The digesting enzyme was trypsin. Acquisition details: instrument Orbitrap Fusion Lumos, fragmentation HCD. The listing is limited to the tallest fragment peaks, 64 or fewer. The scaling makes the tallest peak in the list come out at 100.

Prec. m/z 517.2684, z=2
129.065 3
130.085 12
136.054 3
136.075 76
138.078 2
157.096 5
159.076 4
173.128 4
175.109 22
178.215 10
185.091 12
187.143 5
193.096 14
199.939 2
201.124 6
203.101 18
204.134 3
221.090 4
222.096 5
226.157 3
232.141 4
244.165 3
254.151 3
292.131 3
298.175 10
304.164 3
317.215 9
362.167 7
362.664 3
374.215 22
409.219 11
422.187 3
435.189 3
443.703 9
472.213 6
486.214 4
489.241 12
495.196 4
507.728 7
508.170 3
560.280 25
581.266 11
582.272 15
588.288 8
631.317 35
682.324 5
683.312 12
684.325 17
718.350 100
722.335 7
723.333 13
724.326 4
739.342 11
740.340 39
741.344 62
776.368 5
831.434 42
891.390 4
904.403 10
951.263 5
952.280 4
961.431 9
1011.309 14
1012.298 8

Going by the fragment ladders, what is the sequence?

Precursor m/z 517.2684 at 2+ works out to 1032.522 Da neutral mass.

y ladder as read from the C-terminus, with water plus a proton (19.018) as the base:
y2 232.141: +213.123 = maybe G + R, or N + V; order not shown
y4 374.215: +142.074 = perhaps A + A
y5 489.241: +115.026 = D
y6 560.280: +71.039 = A
y7 631.317: +71.037 = A
y8 718.350: +87.033 = S
y9 831.434: +113.084 = L/I
MH+ - last y ion: 202.10 = maybe A + M, or C + V, or T + T; order not shown

Partial sequence: [202.10 Da]LSAAD[142.074 Da][213.123 Da]. Mass does not tell L from I, so L stands for either.

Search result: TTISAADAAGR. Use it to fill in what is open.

- TT: calculated 202.095, observed 202.10
- AA: calculated 142.074, observed 142.074
- GR: calculated 213.123, observed 213.123
Its calculated mass is 1032.520 Da, and the precursor gives 1032.522.

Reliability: 99%
Peak identities:
- a2, 175.109
- b2-H2O, 185.091
- b2, 203.101
- y2, 232.141
- b3-H2O, 298.175
- y4, 374.215
- y5-NH3, 472.213
- y5, 489.241
- y6, 560.280
- y7, 631.317
- y8, 718.350
- y9, 831.434